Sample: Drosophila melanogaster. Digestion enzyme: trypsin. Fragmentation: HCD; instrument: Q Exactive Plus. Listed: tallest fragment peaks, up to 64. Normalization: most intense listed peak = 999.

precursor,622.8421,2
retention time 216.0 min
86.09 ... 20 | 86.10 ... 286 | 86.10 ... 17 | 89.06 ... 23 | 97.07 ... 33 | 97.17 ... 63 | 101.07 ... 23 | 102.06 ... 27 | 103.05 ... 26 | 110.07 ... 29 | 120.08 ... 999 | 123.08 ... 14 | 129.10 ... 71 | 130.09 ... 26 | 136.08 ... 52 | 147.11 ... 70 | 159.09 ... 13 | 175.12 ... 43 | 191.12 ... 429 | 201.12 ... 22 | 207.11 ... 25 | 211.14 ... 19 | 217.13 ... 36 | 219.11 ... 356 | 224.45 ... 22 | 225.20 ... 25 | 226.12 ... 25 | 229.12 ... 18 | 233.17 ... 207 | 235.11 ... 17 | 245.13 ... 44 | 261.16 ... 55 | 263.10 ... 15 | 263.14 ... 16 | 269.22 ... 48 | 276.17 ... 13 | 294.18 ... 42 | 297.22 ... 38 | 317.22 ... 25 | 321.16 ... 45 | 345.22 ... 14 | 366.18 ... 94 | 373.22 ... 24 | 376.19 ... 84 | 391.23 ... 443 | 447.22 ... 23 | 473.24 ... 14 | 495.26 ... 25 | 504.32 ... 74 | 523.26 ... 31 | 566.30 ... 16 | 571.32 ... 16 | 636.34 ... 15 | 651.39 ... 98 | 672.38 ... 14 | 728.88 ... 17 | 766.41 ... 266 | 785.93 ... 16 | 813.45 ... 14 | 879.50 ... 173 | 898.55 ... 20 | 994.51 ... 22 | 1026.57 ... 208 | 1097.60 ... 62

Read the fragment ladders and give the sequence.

The precursor is at m/z 622.8421, its charge is 2+, and its neutral mass is 1243.670 Da.

y ions, from the C-terminus, starting at water plus a proton (19.018):
y1 147.11: +128.09 = K
y2 294.18: +147.07 = F
y3 391.23: +97.05 = P
y4 504.32: +113.09 = L/I
y5 651.39: +147.07 = F
y6 766.41: +115.02 = D
y7 879.50: +113.09 = L/I
y8 1026.57: +147.07 = F
y9 1097.60: +71.03 = A
Delta (MH+ - last y): 147.08 = F

b ions in order from the N-terminus, measured from a proton (1.007):
b2 219.11: +218.10 = perhaps A + F (order unknown)
b3 366.18: +147.07 = F

The matched peptide is FAFIDFLPFK, calculated mass 1243.664 Da. These steps cannot tell L from I.

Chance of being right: 99%
Explained peaks: 86.10 (imm L/I), 120.08 (imm F), 129.10 (y1-H2O), 130.09 (y1-NH3), 147.11 (y1), 191.12 (a2), 201.12 (int(ID-CO)), 211.14 (int(LP)), 217.13 (int(PF-CO)), 219.11 (b2), 229.12 (int(ID)), 233.17 (int(FI-CO)), 235.11 (int(DF-CO)), 245.13 (int(PF)), 261.16 (int(FI)), 263.10 (int(DF)), 276.17 (y2-H2O), 294.18 (y2), 366.18 (b3), 373.22 (y3-H2O), 376.19 (int(FID)), 391.23 (y3), 447.22 (int(AFID)), 473.24 (int(DFLP)), 504.32 (y4), 523.26 (int(FIDF)), 651.39 (y5), 766.41 (y6), 879.50 (y7), 1026.57 (y8), 1097.60 (y9)